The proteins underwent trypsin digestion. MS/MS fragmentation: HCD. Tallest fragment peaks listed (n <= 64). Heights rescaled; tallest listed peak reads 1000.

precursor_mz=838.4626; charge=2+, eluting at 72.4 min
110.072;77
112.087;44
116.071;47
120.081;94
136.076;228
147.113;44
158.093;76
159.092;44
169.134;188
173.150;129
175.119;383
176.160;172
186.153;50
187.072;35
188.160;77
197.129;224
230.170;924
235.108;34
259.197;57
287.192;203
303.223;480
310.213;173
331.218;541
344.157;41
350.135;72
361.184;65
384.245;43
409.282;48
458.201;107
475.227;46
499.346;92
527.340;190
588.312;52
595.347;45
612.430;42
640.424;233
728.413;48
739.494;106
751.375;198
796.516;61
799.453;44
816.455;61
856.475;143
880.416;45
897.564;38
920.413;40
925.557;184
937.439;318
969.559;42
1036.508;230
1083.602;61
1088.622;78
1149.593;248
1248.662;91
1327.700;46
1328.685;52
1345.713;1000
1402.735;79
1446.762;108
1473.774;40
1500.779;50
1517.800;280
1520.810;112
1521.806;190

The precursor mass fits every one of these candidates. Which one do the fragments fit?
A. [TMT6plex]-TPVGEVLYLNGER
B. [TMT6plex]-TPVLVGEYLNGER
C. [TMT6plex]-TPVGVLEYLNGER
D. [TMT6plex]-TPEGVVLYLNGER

Best fit: B
The matched b and y ions number 12 for A, 18 for B, 14 for C and 10 for D.

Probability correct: 99%
Fragment matches: immonium R-NH3 (112.087) | immonium Y (136.076) | y1-NH3+ (158.093) | PV-CO internal (169.134) | y1+ (175.119) | GE internal (187.072) | PV internal (197.129) | intact tag (230.170) | a1+ (303.223) | PVL internal (310.213) | b1+ (331.218) | y3-NH3+ (344.157) | GEY internal (350.135) | y3+ (361.184) | PVLV internal (409.282) | y4-NH3+ (458.201) | y4+ (475.227) | a3+ (499.346) | b3+ (527.340) | y5+ (588.312) | PVLVGE internal (595.347) | a4+ (612.430) | b4+ (640.424) | b5+ (739.494) | y6+ (751.375) | b6+ (796.516) | y7+ (880.416) | a7+ (897.564) | y8-NH3+ (920.413) | b7+ (925.557) | y8+ (937.439) | y9+ (1036.508) | b8+ (1088.622) | y10+ (1149.593) | y11+ (1248.662) | y12-H2O+ (1327.700) | y12-NH3+ (1328.685) | y12+ (1345.713)